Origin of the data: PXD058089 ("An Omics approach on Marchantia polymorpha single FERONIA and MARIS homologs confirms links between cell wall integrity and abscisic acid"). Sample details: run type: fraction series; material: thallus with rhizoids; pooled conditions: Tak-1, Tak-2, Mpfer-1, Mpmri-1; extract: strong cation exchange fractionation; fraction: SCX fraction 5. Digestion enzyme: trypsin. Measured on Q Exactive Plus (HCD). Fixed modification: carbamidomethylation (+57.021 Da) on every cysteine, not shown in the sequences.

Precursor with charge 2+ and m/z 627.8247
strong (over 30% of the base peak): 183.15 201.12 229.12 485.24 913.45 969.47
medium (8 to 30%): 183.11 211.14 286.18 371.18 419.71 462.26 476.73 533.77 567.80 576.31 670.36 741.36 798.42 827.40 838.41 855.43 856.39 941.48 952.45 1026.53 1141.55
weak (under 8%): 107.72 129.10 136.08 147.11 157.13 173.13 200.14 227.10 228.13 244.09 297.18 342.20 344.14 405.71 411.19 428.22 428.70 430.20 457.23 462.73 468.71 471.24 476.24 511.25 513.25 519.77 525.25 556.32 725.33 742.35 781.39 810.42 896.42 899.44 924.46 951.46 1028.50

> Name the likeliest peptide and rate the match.
#1 LDIDQNRNPIG, probability 99%

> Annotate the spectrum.
286.18 = y3, 556.32 = y5, 670.36 = y6, 798.42 = y7, 913.45 = y8, 1026.53 = y9, 1141.55 = y10, 229.12 = b2, 342.20 = b3, 457.23 = b4, 855.43 = b7, 428.22 = b7 2+, 969.47 = b8, 485.24 = b8 2+, 533.77 = b9 2+, 781.39 = y7-NH3, 896.42 = y8-NH3, 838.41 = b7-NH3, 419.71 = b7-NH3 2+, 951.46 = b8-H2O, 952.45 = b8-NH3, 476.24 = b8-H2O 2+, 476.73 = b8-NH3 2+, 525.25 = b9-NH3 2+, 201.12 = a2, 941.48 = a8, 183.15 = internal PI-CO, 211.14 = internal PI, 244.09 = internal DQ, 344.14 = internal DID, 513.25 = internal QNRN

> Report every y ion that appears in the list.
y3, y5, y6, y7, y8, y9 and y10.